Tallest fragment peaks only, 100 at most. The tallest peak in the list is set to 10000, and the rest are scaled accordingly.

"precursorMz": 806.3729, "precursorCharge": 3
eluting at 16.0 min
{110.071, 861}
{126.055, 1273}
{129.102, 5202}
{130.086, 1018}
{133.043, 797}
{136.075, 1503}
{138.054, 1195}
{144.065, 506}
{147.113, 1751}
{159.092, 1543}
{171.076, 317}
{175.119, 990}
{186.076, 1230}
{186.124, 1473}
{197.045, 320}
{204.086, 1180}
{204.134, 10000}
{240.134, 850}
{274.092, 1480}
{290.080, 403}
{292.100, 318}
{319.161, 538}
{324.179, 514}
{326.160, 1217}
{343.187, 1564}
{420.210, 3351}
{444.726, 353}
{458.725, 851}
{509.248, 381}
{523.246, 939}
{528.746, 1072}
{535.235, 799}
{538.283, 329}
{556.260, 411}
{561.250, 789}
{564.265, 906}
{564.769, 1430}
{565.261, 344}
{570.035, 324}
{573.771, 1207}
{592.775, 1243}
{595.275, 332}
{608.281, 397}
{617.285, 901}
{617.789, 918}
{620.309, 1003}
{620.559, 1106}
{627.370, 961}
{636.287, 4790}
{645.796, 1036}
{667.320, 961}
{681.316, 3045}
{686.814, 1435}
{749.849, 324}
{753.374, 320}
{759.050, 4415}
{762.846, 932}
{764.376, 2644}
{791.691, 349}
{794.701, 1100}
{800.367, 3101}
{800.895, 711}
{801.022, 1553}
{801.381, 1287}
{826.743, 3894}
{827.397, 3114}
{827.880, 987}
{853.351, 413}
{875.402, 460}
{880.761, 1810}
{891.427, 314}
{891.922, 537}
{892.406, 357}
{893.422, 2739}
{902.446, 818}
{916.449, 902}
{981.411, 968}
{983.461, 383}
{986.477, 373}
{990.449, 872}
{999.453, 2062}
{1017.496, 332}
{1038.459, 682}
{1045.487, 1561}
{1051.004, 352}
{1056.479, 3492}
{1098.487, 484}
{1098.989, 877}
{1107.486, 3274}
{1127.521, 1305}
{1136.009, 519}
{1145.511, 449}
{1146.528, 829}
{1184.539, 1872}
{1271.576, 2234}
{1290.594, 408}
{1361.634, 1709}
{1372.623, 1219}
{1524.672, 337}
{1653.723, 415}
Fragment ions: 204.134 is y2, 129.102 is y1-H2O, 636.287 is y6, 1056.479 is y9, 420.210 is y4, 1107.486 is b19++, 800.367 is precursor-H2O+++, 681.316 is b12++, 893.422 is y8, 764.376 is y7, 1271.576 is y12, 999.453 is b17++, 1184.539 is y11, 147.113 is y1, 1361.634 is b12, 343.187 is b2, 1045.487 is b8, 159.092 is immonium W, 136.075 is immonium Y, 186.124 is y2-H2O, 686.814 is y13++, 564.769 is b9-H2O++, 1127.521 is y10, 592.775 is y11++, 1372.623 is y13, 326.160 is b2-NH3, 573.771 is b9++, 528.746 is y9++, 645.796 is b11++, 130.086 is y1-NH3, 627.370 is b5, 523.246 is b8++, 762.846 is b13++, 617.789 is b10++ isotope, 564.265 is y10++, 916.449 is b7, 617.285 is b10++, 1098.989 is b19-NH3++, 990.449 is b17-H2O++, 458.725 is b7++, 1146.528 is b9, 535.235 is y5, 133.043 is immonium C(cam), 1038.459 is y9-H2O, 319.161 is y3, 891.922 is b15++ isotope, 1136.009 is b20++, 1098.487 is b19-H2O++, 875.402 is y8-H2O, 1653.723 is b14, 1290.594 is b11, 290.080 is internal-C(cam)E, 608.281 is b10-H2O++, 565.261 is b9-NH3++, 1524.672 is b13, 1017.496 is a8, 891.427 is b15++
Top candidate: WRKGVC(cam)EETSGAYEKTDTDGK - 98%
Modifications: carbamidomethylation on C6; Molecular formula: C101H157N29O38S; Monoisotopic mass: 2416.0965 Da; Error: +0.2 ppm; Bonds covered: 16 of 20; Precursor neutral mass: 2416.097 Da; Order not shown by the fragments: W1-R2, K3-V5, C6-E7

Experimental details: Source species: Homo sapiens. The sample: material: urine; clinical group: healthy; extract: protein fraction (ultrafiltration retentate, digested); fraction: fraction 7-9; method: LC-MS/MS, Q Exactive. Fragmentation was done with HCD.